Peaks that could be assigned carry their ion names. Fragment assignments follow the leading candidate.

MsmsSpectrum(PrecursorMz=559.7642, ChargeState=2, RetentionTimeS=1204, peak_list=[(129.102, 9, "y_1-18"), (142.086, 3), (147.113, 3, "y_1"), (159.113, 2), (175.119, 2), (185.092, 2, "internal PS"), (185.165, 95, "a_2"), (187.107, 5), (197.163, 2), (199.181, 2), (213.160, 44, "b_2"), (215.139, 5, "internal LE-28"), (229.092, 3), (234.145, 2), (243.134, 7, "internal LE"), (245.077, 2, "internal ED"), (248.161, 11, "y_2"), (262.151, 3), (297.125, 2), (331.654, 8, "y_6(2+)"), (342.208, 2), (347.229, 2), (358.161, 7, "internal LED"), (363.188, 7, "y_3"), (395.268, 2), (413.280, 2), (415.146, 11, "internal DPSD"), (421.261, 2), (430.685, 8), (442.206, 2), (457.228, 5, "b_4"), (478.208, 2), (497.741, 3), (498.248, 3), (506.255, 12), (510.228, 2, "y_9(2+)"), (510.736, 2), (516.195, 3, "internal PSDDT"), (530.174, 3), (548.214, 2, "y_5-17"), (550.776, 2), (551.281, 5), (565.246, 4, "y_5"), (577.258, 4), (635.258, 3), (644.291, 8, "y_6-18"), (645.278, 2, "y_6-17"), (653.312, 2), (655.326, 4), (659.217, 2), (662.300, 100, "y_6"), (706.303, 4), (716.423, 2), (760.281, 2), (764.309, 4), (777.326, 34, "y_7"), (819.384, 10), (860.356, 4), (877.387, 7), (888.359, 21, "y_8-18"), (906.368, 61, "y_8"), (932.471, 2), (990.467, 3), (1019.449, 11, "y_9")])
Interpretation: VLEDPSDDTK [very high]
Modified residues: none; Precursor error: -0.0 ppm; Share of listed intensity explained: 78%; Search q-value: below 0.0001; Order taken from the database: S6-D7

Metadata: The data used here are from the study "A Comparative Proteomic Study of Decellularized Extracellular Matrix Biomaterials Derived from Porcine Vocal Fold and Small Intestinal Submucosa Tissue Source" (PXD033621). The sample comes from Sus scrofa. Recorded for this sample: material: vocal fold; treatment: native (not decellularized). The protease here was trypsin. What were the spectra measured on? Orbitrap Fusion.